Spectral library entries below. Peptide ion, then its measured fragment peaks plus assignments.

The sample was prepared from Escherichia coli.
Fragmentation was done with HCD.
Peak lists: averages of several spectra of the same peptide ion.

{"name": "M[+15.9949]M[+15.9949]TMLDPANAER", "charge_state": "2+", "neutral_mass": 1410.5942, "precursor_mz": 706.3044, "Mz": [101.071,102.055,104.053,110.071,112.087,115.087,120.081,129.102,130.087,136.076,139.087,141.103,143.118,147.113,150.055,155.082,157.098,157.134,158.093,159.077,159.113,166.053,167.082,169.097,169.134,171.113,173.092,173.129,175.119,183.113,185.092,185.129,185.165,187.072,187.108,197.129,198.059,201.124,203.085,204.135,213.087,214.054,215.085,215.139,226.119,227.103,231.080,233.094,240.135,242.150,244.129,249.092,258.145,263.106,279.083,279.137,283.141,284.162,295.078,301.188,304.163,311.172,329.183,332.128,339.203,354.178,375.201,378.117,391.194,396.126,410.240,561.301,640.307,657.332,689.361,772.359,803.404,885.445,966.469,1016.488,1069.532,1117.537], "y": [0.06,0.06,0.03,0.19,0.04,0.04,0.23,0.26,0.13,0.28,0.06,0.04,0.14,0.21,0.04,0.03,0.04,0.04,0.07,0.05,0.12,0.17,0.06,0.08,0.08,0.23,0.03,0.06,0.39,0.03,0.08,0.04,0.05,0.04,0.16,0.06,0.05,0.07,0.20,0.07,0.03,0.08,0.04,0.07,0.07,0.04,0.10,0.04,0.14,0.09,0.04,0.05,0.13,0.06,0.05,0.26,0.05,0.06,0.12,0.11,0.05,0.25,0.12,0.06,0.06,0.03,0.03,0.05,0.04,0.06,0.09,0.06,0.08,1.00,0.04,0.12,0.05,0.11,0.05,0.07,0.04,0.06], "ann": ["","immonium E","immonium M","","immonium R-NH3","","","","","","","","","","","","","","y1-NH3","","","","","","","","","","y1","","","","","","","","","","","","","","","","","","b2-CH4SO","","","","","","","","","","internal PAN","","b2","","y2","","","b3-CH4SO","","internal PANA","y3","b3-H2O","","b3","","","y6-NH3","y6","","y7","","y8","","y9","","y10"]}
Certainty: near certain